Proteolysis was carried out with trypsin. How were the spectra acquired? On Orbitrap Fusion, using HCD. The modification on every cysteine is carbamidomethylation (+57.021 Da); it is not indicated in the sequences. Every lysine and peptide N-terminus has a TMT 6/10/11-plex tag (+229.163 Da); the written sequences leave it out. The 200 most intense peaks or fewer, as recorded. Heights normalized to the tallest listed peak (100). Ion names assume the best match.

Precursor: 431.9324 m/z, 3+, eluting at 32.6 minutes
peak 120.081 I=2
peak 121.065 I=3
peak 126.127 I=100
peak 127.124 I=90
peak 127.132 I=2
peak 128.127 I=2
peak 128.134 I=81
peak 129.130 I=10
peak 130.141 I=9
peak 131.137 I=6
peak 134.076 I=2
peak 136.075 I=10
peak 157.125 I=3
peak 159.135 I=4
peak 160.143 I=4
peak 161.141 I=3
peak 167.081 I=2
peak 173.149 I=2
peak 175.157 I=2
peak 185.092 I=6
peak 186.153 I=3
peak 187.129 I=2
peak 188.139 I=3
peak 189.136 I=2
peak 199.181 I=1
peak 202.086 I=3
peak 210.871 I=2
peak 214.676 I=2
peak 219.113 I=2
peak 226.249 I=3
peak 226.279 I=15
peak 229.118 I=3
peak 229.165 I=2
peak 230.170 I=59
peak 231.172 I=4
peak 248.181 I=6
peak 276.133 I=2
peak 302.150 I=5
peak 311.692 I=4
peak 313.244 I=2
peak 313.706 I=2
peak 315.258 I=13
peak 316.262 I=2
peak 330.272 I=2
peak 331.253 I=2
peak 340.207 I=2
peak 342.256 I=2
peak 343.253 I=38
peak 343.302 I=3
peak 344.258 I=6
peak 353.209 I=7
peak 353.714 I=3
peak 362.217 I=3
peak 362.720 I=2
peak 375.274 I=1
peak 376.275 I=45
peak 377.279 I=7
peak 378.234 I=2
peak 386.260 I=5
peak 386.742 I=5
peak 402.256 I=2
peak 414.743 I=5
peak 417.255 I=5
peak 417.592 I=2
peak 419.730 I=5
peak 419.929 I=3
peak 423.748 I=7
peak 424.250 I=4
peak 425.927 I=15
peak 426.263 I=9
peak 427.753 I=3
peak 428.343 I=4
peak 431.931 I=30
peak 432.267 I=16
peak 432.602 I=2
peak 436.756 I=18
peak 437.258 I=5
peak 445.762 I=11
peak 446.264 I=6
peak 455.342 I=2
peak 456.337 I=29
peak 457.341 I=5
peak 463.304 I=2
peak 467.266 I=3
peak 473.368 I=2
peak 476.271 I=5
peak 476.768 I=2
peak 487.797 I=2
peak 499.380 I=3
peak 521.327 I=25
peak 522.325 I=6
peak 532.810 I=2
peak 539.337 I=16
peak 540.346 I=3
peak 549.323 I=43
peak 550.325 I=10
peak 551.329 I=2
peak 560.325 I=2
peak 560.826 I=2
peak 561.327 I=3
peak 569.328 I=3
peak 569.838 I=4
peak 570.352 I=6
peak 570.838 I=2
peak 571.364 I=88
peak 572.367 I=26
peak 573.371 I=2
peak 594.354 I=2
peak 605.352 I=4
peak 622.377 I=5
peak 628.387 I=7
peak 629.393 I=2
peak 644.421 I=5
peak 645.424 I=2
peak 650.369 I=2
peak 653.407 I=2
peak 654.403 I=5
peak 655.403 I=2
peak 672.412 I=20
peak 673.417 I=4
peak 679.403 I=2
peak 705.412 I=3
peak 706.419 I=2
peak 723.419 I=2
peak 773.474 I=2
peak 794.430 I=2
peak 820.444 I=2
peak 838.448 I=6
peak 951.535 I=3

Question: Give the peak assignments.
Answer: 126.127 is reporter, 127.124 is reporter, 127.132 is reporter, 128.127 is reporter, 128.134 is reporter, 129.130 is reporter, 130.141 is reporter, 131.137 is reporter, 230.170 is intact tag, 231.172 is intact tag iso1, 315.258 is a1, 316.262 is a1 iso1, 343.253 is b1, 344.258 is b1 iso1, 353.209 is y4-H2O 2+, 353.714 is y4-H2O 2+ iso1, 362.217 is y4 2+, 362.720 is y4 2+ iso1, 376.275 is y1, 377.279 is y1 iso1, 419.730 is y5 2+, 425.927 is prec-H2O 3+, 426.263 is prec-H2O 3+ iso1, 428.343 is a2, 431.931 is prec 3+, 432.267 is prec 3+ iso1, 432.602 is prec 3+ iso2, 456.337 is b2, 457.341 is b2 iso1, 463.304 is y2, 467.266 is y6-H2O 2+, 476.271 is y6 2+, 571.364 is b3, 572.367 is b3 iso1, 573.371 is b3 iso2, 654.403 is b4-CH4SO, 655.403 is b4-CH4SO iso1, 705.412 is y4-H2O, 706.419 is y4-H2O iso1, 723.419 is y4, 820.444 is y5-H2O, 838.448 is y5, 951.535 is y6

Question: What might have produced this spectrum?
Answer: LLDM[+15.9949]LSK
Posterior probability: 95%
Next best: nothing close

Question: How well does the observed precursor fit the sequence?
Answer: The theoretical m/z is 431.9333, which gives an error of -2.0 ppm.

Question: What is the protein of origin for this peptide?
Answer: Rabankyrin-5 (ANKFY1, Q9P2R3), residues 1094 to 1100.